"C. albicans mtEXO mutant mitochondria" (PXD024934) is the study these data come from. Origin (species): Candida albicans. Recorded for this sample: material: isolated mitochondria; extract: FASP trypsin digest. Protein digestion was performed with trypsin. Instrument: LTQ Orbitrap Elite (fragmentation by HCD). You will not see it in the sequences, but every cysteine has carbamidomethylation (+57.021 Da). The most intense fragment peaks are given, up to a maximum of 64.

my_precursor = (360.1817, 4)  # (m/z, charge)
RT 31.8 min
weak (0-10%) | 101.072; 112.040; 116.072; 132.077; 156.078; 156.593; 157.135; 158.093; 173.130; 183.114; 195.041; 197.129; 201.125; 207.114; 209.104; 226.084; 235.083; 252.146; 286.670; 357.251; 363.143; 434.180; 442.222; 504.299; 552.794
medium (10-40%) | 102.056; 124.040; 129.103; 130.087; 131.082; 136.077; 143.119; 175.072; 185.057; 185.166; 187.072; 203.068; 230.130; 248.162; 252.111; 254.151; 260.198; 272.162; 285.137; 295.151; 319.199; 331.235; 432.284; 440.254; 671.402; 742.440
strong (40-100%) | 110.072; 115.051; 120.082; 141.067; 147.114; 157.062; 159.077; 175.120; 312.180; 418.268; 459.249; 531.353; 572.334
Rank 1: SDNQNHAVIFHR
Confidence: secure
Alternative assignments: n/a
Mods: none
Monoisotopic mass: 1436.6909 Da
Mass error: +4.7 ppm
Explained intensity: 46%
Backbone bonds with an ion: 8 of 11
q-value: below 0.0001
Precursor neutral mass: 1436.698 Da
Peaks accounted for: 175.120 is y1; 312.180 is y2; 156.593 is y2 2+; 459.249 is y3; 230.130 is y3 2+; 572.334 is y4; 286.670 is y4 2+; 671.402 is y5; 742.440 is y6; 440.254 is y7 2+; 203.068 is b2; 158.093 is y1-NH3; 295.151 is y2-NH3; 442.222 is y3-NH3; 552.794 is y9-NH3 2+; 185.057 is b2-H2O; 175.072 is a2; 209.104 is internal HA; 252.111 is internal NH; 285.137 is internal FH; 101.072 is Imm-Q; 110.072 is Imm-H; 120.082 is Imm-F